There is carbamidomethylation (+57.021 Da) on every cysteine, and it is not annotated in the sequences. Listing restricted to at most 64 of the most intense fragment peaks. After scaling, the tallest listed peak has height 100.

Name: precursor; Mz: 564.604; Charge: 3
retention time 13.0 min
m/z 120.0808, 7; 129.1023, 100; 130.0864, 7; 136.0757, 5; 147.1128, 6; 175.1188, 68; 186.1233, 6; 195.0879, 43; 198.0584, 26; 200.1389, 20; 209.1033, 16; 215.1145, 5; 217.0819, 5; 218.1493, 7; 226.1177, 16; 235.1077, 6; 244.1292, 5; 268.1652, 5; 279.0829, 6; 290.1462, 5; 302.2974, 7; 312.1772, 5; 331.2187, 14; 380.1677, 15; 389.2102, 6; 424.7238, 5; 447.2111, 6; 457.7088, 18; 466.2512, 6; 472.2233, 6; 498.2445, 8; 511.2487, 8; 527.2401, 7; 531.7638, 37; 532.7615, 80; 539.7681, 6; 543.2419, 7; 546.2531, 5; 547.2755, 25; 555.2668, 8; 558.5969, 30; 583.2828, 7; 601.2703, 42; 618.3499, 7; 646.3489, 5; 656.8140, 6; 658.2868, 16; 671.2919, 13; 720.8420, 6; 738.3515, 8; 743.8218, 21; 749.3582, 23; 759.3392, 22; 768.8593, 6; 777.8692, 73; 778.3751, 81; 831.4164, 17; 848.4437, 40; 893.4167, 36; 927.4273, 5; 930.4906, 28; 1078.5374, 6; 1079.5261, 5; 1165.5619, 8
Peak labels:
175.1188 → y1
290.1462 → y2
389.2102 → y3
618.3499 → y5
778.3751 → y6
893.4167 → y7
447.2111 → y7^2+
511.2487 → y8^2+
1078.5374 → y9
539.7681 → y9^2+
1165.5619 → y10
583.2828 → y10^2+
656.8140 → y11^2+
720.8420 → y13^2+
749.3582 → y14^2+
777.8692 → y15^2+
195.0879 → b2
380.1677 → b5
527.2401 → b6
671.2919 → b8
457.7088 → b10^2+
759.3392 → b15^2+
768.8593 → y15-H2O^2+
558.5969 → prec-H2O^3+
186.1233 → internal GK
235.1077 → internal FS
244.1292 → internal KD
120.0808 → imm F
What it could be:
- HGGGAFSGKDCTKVDR, confident, 99%
Calculated monoisotopic mass: 1690.7846 Da
Matched intensity: 46%
Residues the ladder does not order: G4-A5, T12-K13

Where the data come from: Protein digestion was performed with trypsin.